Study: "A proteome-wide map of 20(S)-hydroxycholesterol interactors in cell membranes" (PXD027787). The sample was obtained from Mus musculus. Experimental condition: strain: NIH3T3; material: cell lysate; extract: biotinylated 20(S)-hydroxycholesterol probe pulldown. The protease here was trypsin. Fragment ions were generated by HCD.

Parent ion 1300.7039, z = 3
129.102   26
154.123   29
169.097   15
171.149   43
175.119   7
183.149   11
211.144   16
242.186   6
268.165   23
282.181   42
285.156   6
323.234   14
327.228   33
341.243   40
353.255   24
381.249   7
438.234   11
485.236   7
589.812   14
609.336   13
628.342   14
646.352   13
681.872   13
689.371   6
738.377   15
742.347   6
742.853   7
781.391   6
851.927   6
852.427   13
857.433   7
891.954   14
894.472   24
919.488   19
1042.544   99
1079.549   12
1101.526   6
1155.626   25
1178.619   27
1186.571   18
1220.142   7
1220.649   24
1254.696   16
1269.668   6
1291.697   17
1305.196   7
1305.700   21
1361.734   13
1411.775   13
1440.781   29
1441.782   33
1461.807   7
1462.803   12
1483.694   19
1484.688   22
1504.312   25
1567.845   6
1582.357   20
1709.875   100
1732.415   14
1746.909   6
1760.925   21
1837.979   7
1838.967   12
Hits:
1. LPAVGGNEGVGQVIAVGSSVSALKPGDWVIPANAGLGTWR: 0.90
PTMs: none
Chemical formula: C175H279N49O52
Theoretical neutral mass: 3899.0694 Da
Error: +5.3 ppm
Bond coverage: 19 of 39
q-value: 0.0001
Residues the ladder does not order: L1-P2, G5-N7, G9-V10, G11-Q12, G17-L23, P25-D27, P31-A34, G35-W39
Matched peaks:
mz,ion
169.097,internal PA
175.119,y1
183.149,a2
211.144,b2
242.186,internal LK
268.165,internal PAV
282.181,b3
285.156,internal VGQ
353.255,a4
381.249,b4
609.336,b7
689.371,y6
738.377,b8
857.433,y8-NH3
894.472,b10
919.488,y17(2+)
1042.544,y10
1079.549,b12
1155.626,y11
1178.619,b13
1220.142,y24(2+)
1254.696,y12
1269.668,y25(2+)
1291.697,b14
1305.196,y26(2+)
1305.700,y26(2+)+i
1361.734,y27(2+)
1440.781,y13
1441.782,y13+i
1461.807,b16
1462.803,b16+i
1709.875,y16
1837.979,y17
1838.967,y17+i